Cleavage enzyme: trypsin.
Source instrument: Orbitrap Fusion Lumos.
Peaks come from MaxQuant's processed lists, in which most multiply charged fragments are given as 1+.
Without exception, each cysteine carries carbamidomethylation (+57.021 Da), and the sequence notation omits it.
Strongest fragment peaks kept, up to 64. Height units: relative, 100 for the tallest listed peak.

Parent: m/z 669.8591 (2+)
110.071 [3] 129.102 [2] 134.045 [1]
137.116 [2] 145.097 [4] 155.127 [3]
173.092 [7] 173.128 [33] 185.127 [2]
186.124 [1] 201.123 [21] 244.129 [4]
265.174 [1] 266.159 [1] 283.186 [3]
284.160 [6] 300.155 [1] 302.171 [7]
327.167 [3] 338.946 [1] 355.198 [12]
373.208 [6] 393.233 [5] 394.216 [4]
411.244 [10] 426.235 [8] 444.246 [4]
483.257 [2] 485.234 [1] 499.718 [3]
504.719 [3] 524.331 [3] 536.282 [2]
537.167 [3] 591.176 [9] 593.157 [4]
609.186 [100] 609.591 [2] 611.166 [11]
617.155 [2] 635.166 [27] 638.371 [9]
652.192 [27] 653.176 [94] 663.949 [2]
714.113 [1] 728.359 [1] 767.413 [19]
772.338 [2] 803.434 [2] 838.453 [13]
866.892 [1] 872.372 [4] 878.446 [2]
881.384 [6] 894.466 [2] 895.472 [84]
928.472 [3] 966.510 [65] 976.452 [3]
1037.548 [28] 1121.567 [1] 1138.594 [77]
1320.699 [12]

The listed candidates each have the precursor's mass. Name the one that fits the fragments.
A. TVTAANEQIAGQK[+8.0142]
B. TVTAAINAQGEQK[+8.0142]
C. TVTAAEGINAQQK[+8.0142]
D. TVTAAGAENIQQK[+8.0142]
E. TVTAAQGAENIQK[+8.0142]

Candidate D, TVTAAGAENIQQK[+8.0142]. b and y ion matches: 13 for A, 10 for B, 12 for C, 16 for D and 11 for E.

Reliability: 99%
Fragment matches: y1-H2O (137.116) | TA-CO internal (145.097) | y1 (155.127) | TA internal (173.092) | a2 (173.128) | b2 (201.123) | TAA internal (244.129) | y2-H2O (265.174) | y2-NH3 (266.159) | y2 (283.186) | b3-H2O (284.160) | b3 (302.171) | b4-H2O (355.198) | b4 (373.208) | y3-H2O (393.233) | y3-NH3 (394.216) | y3 (411.244) | b5-H2O (426.235) | b5 (444.246) | b6-H2O (483.257) | ENIQ internal (485.234) | y4 (524.331) | y5 (638.371) | y6 (767.413) | y7 (838.453) | y8-NH3 (878.446) | y8 (895.472) | b10 (928.472) | y9 (966.510) | y10 (1037.548) | y11-NH3 (1121.567) | y11 (1138.594)